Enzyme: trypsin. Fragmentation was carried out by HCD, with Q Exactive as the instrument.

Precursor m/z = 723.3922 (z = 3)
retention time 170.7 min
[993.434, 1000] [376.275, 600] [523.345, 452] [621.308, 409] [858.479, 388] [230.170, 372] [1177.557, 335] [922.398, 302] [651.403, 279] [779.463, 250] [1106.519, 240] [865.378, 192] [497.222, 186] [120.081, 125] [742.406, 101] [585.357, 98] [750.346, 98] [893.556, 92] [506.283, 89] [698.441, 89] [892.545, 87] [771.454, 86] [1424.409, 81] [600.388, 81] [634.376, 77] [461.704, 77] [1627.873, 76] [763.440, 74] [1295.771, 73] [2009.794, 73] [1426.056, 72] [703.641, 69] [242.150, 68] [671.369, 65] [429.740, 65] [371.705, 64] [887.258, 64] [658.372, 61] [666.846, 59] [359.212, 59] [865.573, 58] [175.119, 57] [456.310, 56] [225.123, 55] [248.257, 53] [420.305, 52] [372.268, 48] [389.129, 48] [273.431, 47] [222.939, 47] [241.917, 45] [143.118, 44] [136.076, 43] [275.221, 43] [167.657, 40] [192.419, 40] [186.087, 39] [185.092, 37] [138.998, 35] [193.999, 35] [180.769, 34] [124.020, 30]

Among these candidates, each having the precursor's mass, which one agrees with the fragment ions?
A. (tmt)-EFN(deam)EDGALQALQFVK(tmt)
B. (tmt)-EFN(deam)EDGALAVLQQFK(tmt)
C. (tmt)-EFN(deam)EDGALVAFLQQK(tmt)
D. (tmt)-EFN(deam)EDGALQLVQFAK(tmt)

(tmt)-EFN(deam)EDGALAVLQQFK(tmt), candidate B. Count the b and y ions that match: 9 for A, 14 for B, 10 for C and 9 for D.

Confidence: 0.99
Assigned peaks: {"imm F": 120.08, "cleaved tag": 230.17, "internal LQ": 242.15, "b1": 359.21, "y1": 376.28, "b2": 506.28, "y2": 523.35, "b3": 621.31, "y3-NH3": 634.38, "y3": 651.40, "b4": 750.35, "y4": 779.46, "b5": 865.38, "y5": 892.55, "y5 isotope": 893.56, "b6": 922.40, "b7": 993.43, "b8": 1106.52, "b9": 1177.56}